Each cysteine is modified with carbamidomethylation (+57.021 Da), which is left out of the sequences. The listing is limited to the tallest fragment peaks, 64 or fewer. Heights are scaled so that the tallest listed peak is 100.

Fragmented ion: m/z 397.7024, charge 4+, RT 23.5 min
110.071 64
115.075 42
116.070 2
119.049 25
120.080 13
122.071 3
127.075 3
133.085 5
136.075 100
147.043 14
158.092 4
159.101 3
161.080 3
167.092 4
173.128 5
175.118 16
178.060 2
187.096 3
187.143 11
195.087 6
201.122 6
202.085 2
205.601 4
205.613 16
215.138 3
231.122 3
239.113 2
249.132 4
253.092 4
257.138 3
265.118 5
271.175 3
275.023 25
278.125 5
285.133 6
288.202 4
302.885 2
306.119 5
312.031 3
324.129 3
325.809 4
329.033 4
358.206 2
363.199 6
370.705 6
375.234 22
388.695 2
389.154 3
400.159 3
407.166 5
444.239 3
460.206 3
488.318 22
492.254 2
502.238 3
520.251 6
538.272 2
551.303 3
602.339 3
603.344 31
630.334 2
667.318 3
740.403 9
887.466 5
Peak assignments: y1+ 175.118, y2+ 288.202, y3+ 375.234, y4+ 488.318, y5+ 603.344, y6+ 740.403, y6++ 370.705, y7+ 887.466, y7++ 444.239, y9++ 551.303, y1-NH3+ 158.092, y2-NH3+ 271.175, y3-NH3+ 358.206, a2+ 265.118, internal GH-CO 167.092, internal IS-CO 173.128, internal TI-CO 187.143, internal GH 195.087, internal IS 201.122, internal TI 215.138, internal HT 239.113, internal HD 253.092, internal FH-CO 257.138, internal FH 285.133, internal EGH-H2O 306.119, internal EGH 324.129, internal FHD 400.159, immonium H 110.071, immonium F 120.080, immonium Y 136.075
Leading candidate: YEGHTIFHDISLR (very high)
Monoisotopic mass: 1586.7841 Da
Precursor error: -2.3 ppm
Matched intensity: 63%
Cleavages seen: 8 of 12
Species: Mus musculus
Measured neutral mass: 1586.780 Da

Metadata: Sample from Mus musculus. Sample details: genotype: wild type; treatment: IgG control pull-down. Enzyme used for proteolysis: trypsin. Precursors were fragmented using HCD; instrument: Q Exactive.